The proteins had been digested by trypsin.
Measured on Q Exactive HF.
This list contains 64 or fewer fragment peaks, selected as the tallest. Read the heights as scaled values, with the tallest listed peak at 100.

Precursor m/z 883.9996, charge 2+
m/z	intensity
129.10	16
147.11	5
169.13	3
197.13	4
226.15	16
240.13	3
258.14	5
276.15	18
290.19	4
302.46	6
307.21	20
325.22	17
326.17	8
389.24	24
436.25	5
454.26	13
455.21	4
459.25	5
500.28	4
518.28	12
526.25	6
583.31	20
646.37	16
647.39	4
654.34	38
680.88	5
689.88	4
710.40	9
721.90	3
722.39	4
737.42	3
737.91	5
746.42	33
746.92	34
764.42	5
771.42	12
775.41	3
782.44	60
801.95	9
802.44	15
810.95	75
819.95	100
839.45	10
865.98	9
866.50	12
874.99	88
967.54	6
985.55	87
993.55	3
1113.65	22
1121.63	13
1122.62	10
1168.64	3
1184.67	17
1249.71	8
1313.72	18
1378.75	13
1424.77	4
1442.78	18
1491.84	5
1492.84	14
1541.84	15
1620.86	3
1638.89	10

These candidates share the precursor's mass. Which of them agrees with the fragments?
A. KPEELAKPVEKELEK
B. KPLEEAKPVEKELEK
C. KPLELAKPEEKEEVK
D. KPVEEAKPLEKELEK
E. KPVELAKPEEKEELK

It's D: KPVEEAKPLEKELEK.

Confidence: 0.99
Ions assigned:
mz,ion
129.10,y1-H2O
147.11,y1
169.13,int. PV-CO
197.13,int. PV
226.15,b2
258.14,y2-H2O
276.15,y2
307.21,b3-H2O
325.22,b3
326.17,int. PVE
389.24,y3
436.25,b4-H2O
454.26,b4
455.21,int. PVEE
500.28,y4-H2O
518.28,y4
526.25,int. PVEEA
583.31,b5
646.37,y5
654.34,b6
680.88,b12-H2O(2+)
689.88,b12(2+)
710.40,int. PLEKEL
721.90,y12(2+)
722.39,y12(2+) isotope
737.42,b13-H2O(2+)
737.91,b13-NH3(2+)
746.42,b13(2+)
746.92,b13(2+) isotope
764.42,b7-H2O
771.42,y13(2+)
775.41,y6
782.44,b7
801.95,b14-H2O(2+)
802.44,b14-NH3(2+)
810.95,b14(2+)
819.95,y14(2+)
874.99,precursor-H2O(2+)
967.54,y8-H2O
985.55,y8
1113.65,y9
1121.63,b10
1184.67,y10
1249.71,b11
1313.72,y11
1378.75,b12
1424.77,y12-H2O
1442.78,y12
1491.84,b13
1541.84,y13
1620.86,b14
1638.89,y14